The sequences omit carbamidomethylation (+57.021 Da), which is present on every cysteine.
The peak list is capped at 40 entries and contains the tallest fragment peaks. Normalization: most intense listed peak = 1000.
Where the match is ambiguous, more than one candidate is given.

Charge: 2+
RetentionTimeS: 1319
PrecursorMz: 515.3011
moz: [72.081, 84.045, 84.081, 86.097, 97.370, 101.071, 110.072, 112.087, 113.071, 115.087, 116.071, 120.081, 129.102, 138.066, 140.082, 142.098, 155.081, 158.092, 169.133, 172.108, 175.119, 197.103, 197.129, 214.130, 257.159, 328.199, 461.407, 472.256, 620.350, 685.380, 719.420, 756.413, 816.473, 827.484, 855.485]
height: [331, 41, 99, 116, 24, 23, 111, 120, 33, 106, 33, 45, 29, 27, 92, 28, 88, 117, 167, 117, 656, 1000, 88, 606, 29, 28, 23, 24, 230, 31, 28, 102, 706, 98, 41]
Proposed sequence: GRPVFQAVR, probability 99%
Formula: C46H76N16O11; Calculated mass: 1028.5879 Da; Error: -0.3 ppm; Share of listed intensity explained: 83%; Bonds covered: 6 of 8; Source protein: Bifunctional protein PutA (putA, P09546); Residues: 979-987; Measured neutral mass: 1028.588 Da; Stretches of unproven order: G1-R2, F5-Q6
Peak annotations: 72.081 (imm. V), 84.045 (imm. Q-NH3), 101.071 (imm. Q), 112.087 (imm. R-NH3), 120.081 (imm. F), 158.092 (y1-NH3), 169.133 (int(PV-CO)), 175.119 (y1), 197.103 (b2-NH3), 197.129 (int(PV)), 214.130 (b2), 257.159 (y2-NH3), 328.199 (y3-NH3), 472.256 (int(PVFQ)), 620.350 (y5), 685.380 (b6), 719.420 (y6), 756.413 (b7), 816.473 (y7), 827.484 (a8), 855.485 (b8)

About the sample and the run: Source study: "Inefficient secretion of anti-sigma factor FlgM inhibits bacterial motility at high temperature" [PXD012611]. The specimen is from Escherichia coli. Sample conditions: run type: fraction series; material: cells; pool: peptides of all growth temperatures (37°C and 42°C); extract: high pH reversed-phase peptide fraction. The digestion used trypsin. Data were collected on Q Exactive.